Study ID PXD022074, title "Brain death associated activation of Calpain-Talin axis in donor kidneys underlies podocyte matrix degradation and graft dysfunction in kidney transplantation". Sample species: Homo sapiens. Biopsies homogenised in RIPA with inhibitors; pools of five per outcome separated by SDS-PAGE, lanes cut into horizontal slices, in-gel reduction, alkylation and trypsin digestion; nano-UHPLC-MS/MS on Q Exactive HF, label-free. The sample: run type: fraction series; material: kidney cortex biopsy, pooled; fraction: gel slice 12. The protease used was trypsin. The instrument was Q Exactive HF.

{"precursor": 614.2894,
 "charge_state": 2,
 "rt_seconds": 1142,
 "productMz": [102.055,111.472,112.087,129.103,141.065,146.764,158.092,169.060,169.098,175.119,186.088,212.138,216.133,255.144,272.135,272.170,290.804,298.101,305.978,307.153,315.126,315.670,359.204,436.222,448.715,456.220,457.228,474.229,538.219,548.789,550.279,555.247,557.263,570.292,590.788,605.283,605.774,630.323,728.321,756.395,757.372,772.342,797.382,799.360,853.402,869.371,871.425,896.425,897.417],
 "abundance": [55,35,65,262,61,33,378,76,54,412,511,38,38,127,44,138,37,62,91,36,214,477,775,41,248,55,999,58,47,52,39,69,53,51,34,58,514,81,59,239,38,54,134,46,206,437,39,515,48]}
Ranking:
1. NAEPADRDSPR - near certain, 99%
Mods: none
Monoisotopic mass: 1226.5640 Da
Cleavages seen: 8 of 10
Protein match: UDP-N-acetylhexosamine pyrophosphorylase-like protein 1 (UAP1L1, Q3KQV9)
Species: Homo sapiens
Observed mass: 1226.564 Da
Annotation: 175.12 is y_1 | 272.17 is y_2 | 359.20 is y_3 | 474.23 is y_4 | 630.32 is y_5 | 315.67 is y_5++ | 457.23 is y_8++ | 557.26 is y_10++ | 186.09 is b_2 | 315.13 is b_3 | 869.37 is b_8 | 255.14 is y_2-NH3 | 456.22 is y_4-H2O | 307.15 is y_5-NH3++ | 728.32 is y_6-NH3 | 799.36 is y_7-NH3 | 896.43 is y_8-NH3 | 448.72 is y_8-NH3++ | 169.06 is b_2-NH3 | 298.10 is b_3-NH3 | 158.09 is a_2 | 605.28 is p-H2O++ | 605.77 is p-NH3++ | 169.10 is int PA | 272.14 is int DR | 555.25 is int PADRD | 102.06 is E immonium | 112.09 is R-NH3 immonium